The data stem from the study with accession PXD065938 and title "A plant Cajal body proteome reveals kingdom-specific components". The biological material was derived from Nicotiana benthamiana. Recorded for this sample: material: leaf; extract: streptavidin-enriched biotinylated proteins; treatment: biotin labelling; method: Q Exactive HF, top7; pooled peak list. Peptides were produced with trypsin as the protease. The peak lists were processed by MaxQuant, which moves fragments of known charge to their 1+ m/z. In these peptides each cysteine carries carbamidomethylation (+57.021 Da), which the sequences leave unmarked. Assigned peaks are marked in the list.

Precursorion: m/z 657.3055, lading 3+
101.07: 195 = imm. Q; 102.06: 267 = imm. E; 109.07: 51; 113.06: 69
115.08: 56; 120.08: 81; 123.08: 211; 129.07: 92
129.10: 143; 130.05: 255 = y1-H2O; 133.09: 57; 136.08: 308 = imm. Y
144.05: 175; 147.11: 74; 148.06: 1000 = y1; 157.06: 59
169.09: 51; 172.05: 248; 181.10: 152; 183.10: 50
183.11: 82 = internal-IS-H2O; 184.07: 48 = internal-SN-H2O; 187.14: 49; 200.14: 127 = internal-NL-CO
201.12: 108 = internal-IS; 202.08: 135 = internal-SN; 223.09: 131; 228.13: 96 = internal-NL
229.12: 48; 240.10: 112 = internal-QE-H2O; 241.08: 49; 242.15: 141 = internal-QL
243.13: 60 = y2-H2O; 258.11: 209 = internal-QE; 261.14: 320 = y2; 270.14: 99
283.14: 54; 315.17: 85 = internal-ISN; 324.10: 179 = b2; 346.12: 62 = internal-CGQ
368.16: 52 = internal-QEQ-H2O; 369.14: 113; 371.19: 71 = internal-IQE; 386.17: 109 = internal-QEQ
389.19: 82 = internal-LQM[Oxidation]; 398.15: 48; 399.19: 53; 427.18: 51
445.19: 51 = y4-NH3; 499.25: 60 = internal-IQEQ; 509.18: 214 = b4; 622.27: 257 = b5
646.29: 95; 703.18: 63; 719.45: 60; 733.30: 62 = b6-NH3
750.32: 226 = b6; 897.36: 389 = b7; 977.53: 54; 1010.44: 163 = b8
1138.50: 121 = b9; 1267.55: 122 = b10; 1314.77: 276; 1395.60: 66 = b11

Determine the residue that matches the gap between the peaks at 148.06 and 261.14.
The spacing comes out at 113.08. That corresponds to leucine or isoleucine (L/I), residue mass 113.08.

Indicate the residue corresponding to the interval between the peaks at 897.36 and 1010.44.
The spacing of 113.08 matches leucine or isoleucine (L/I), whose residue mass is 113.08.

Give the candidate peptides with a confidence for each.
  YCGQLQM[Oxidation]IQEQISNLE	very high

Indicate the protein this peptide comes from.
Keratin, type I cytoskeletal 9 (KRT9, P35527, Homo sapiens), residues 405 to 420.

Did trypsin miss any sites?
Missed cleavages: none.

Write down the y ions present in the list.
y1 and y2.

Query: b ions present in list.
b2, b4, b5, b6, b7, b8, b9, b10 and b11.